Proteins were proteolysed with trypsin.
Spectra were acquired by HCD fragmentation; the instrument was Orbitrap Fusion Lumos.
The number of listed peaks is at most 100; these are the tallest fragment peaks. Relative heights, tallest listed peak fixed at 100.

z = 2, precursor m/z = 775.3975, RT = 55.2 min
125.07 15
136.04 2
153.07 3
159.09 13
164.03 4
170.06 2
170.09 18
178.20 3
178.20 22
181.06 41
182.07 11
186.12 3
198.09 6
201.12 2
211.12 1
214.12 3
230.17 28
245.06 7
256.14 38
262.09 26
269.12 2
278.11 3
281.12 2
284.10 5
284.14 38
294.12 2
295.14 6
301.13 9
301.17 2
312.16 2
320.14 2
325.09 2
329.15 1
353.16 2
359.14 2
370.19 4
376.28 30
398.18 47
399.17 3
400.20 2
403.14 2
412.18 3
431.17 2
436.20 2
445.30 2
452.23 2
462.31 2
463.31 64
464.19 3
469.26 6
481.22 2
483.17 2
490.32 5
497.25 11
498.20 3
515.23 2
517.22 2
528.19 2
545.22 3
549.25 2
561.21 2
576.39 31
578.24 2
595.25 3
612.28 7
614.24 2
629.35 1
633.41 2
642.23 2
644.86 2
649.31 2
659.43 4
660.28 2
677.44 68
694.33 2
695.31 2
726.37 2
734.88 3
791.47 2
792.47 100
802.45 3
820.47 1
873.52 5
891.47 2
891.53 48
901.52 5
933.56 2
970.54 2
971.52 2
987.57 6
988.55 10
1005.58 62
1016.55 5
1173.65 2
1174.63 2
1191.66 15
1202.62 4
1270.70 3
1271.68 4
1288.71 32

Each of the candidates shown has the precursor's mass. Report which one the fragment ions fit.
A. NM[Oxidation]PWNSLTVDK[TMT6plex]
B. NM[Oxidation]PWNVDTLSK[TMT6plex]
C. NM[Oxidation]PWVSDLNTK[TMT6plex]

Best fit: B
Totals of matched b and y ions: 9 for A, 13 for B and 8 for C.

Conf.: high
Annotated peaks: y5+ 792.47, y4+ 677.44, y2+ 463.31, y7+ 1005.58, y6+ 891.53, internal-PWN 398.18, internal-PW 284.14, internal-PW-CO 256.14, y9+ 1288.71, y3+ 576.39, y1+ 376.28, whole tag 230.17, b2+ 262.09, y8+ 1191.66, imm W 159.09, internal-PWNV 497.25, y7-NH3+ 988.55, internal-WN 301.13, internal-PWNVD 612.28, b2-NH3+ 245.06, b3-CH4SO+ 295.14, y7-H2O+ 987.57, b2-CH4SO+ 198.09, y6-H2O+ 873.52, y9-NH3+ 1271.68, y4-H2O+ 659.43, y9-H2O+ 1270.70, internal-NV 214.12, b4+ 545.22, internal-NV-CO 186.12, a4+ 517.22, y8-NH3+ 1174.63, internal-WNVD 515.23, y9++ 644.86, b4-NH3+ 528.19, y2-H2O+ 445.30, internal-M[Oxidation]PW 431.17, b4-CH4SO+ 481.22, internal-WNV 400.20, b3+ 359.14, b5-NH3+ 642.23, b6-CH4SO+ 694.33, y8-H2O+ 1173.65, internal-LS 201.12, internal-NVD 329.15